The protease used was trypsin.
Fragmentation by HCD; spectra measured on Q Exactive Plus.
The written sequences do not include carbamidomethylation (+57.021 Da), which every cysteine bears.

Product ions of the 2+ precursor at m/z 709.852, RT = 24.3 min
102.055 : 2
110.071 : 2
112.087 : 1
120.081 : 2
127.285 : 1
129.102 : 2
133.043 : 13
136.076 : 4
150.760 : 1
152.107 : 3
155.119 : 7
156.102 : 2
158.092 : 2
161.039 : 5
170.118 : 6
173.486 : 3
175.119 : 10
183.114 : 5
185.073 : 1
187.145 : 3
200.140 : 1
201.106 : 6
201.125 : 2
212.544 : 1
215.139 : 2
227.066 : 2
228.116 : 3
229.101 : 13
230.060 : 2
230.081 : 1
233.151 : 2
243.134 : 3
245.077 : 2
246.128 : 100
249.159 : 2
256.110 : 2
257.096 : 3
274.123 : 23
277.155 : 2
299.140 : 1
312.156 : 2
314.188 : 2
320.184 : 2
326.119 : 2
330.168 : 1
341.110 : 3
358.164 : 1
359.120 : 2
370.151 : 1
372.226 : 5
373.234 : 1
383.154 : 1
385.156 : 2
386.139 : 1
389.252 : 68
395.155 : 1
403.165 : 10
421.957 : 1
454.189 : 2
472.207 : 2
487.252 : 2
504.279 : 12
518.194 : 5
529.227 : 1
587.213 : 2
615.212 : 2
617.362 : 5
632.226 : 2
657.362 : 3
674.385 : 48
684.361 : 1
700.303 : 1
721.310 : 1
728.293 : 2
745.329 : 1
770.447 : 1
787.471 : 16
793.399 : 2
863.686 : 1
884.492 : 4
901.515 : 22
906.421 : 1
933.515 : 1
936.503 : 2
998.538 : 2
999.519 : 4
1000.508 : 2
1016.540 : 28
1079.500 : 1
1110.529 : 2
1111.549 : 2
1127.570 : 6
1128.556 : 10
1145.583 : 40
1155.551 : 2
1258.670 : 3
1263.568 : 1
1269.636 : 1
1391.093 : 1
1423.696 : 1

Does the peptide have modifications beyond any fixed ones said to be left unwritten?
Yes, list hydroxyisobutyrylation on K10.

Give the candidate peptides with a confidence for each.
1) CLEDNLGIDK(+86.04)R	0.90

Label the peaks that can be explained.
y1 at 175.119 | y2 at 389.252 | y3 at 504.279 | y4 at 617.362 | y5 at 674.385 | y6 at 787.471 | y7 at 901.515 | y8 at 1016.540 | y9 at 1145.583 | y10 at 1258.670 | b2 at 274.123 | b3 at 403.165 | b4 at 518.194 | y1-NH3 at 158.092 | y2-NH3 at 372.226 | y3-NH3 at 487.252 | y5-NH3 at 657.362 | y6-NH3 at 770.447 | y7-NH3 at 884.492 | y8-H2O at 998.538 | y8-NH3 at 999.519 | y9-H2O at 1127.570 | y9-NH3 at 1128.556 | b2-H2O at 256.110 | b3-H2O at 385.156 | b5-NH3 at 615.212 | b6-NH3 at 728.293 | a1 at 133.043 | a2 at 246.128 | int(LE-CO) at 215.139 | int(ED-H2O) at 227.066 | int(LE) at 243.134 | int(ED) at 245.077 | int(DK(+86.04)) at 330.168 | int(EDN-H2O) at 341.110 | int(LED) at 358.164 | int(EDN) at 359.120 | int(LEDN) at 472.207 | imm E at 102.055 | imm R-NH3 at 112.087